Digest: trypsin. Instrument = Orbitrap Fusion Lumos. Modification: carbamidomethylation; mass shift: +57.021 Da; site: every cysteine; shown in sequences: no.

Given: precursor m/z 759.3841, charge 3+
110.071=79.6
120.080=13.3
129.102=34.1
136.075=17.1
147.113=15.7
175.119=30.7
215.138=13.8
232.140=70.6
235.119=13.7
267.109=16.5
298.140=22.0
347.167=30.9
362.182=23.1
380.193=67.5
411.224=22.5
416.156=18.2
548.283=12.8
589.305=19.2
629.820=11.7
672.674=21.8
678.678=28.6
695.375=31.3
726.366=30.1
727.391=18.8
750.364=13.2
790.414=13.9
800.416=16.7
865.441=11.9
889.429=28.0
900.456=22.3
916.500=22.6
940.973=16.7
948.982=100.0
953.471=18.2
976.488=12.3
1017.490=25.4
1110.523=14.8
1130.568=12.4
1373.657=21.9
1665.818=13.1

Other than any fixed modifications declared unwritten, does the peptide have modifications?
Yes, namely deamidation on N17.

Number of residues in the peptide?
Its length is 19 residues.

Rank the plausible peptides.
LEHPAELIDQIQYHNKN[+0.9840]GR, probability 0.99

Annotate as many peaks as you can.
m/z 110.07: Imm-H
m/z 136.08: Imm-Y
m/z 175.12: y1
m/z 215.14: a2
m/z 232.14: y2
m/z 235.12: internal-HP
m/z 267.11: internal-EH
m/z 298.14: internal-PAE
m/z 347.17: y3
m/z 362.18: b3-H2O
m/z 380.19: b3
m/z 411.22: internal-PAEL
m/z 548.28: b5
m/z 589.31: y5
m/z 629.82: y10^2
m/z 678.68: y17^3
m/z 726.37: y6
m/z 790.41: b7
m/z 800.42: y13^2
m/z 889.43: y7
m/z 900.46: y15^2
m/z 948.98: y16^2
m/z 1017.49: y8
m/z 1130.57: y9
m/z 1373.66: y11